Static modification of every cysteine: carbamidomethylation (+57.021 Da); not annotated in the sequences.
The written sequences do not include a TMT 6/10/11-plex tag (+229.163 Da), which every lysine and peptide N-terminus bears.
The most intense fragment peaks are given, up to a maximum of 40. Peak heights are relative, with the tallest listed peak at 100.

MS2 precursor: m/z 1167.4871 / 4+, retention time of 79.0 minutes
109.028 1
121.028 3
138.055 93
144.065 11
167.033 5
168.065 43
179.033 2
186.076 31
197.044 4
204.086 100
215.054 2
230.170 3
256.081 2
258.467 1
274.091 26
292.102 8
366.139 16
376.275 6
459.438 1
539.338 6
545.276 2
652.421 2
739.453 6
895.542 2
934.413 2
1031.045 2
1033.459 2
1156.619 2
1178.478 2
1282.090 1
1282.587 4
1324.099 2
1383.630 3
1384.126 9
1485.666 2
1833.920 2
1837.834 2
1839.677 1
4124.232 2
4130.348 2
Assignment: EGETCGAEDNDTCGVSLYK, glycosylated (about 2102 Da of glycan, composition uncertain), taking the precursor as the M+2 isotope peak (fairly high)
Precursor neutral mass: 4665.919 Da
What each peak is: 376.28 y1; 539.34 y2; 652.42 y3; 739.45 y4; 895.54 y6; 1156.62 y8; 545.28 b3; 934.41 b7; 1178.48 b9; 138.06 ox HexNAc fragment; 144.07 ox HexNAc fragment; 168.07 ox HexNAc-2H2O; 186.08 ox HexNAc-H2O; 204.09 ox HexNAc; 366.14 ox HexHexNAc; 1282.09 Y0++; 1383.63 Y1++; 230.17 tag ion; 1282.59 Y0++ 13C

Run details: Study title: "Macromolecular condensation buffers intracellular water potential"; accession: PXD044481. Sampled organism(s): Mus musculus. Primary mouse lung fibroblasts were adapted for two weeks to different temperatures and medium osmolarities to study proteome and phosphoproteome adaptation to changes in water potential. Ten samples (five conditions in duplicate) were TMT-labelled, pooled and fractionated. Enzymatic digestion was performed using trypsin. MS2 spectra: HCD, acquired on Q Exactive.